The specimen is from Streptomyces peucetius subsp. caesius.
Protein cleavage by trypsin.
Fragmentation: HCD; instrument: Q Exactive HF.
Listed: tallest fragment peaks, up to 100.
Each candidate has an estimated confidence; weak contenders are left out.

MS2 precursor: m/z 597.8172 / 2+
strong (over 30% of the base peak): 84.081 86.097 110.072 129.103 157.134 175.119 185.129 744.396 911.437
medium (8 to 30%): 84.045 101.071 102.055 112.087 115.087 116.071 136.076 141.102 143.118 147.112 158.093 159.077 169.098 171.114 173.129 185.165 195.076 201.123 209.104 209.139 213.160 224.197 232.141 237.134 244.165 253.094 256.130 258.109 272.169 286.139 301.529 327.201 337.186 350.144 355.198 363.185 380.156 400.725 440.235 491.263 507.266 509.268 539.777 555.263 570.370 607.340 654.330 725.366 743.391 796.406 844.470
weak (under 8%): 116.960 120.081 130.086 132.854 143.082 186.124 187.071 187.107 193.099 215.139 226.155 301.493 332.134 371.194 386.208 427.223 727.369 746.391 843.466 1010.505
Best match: ALVDAAVDAHGR
Match confidence: 99%
PTMs: none; Calculated mass: 1193.6153 Da; Mass error: +3.8 ppm; Matched intensity: 36%; Bonds covered: 9 of 11; Order taken from the database: A1-L2, A9-H10
Matched peaks: immonium L/I (86.10), immonium H (110.07), immonium R-NH3 (112.09), a2+ (157.13), y1-NH3+ (158.09), y1+ (175.12), b2+ (185.13), y2+ (232.14), internal DAA (258.11), internal VDA (286.14), y7++ (363.19), y4+ (440.24), y5+ (555.26), y6+ (654.33), y7+ (725.37), y8+ (796.41), y9+ (911.44), y10+ (1010.51)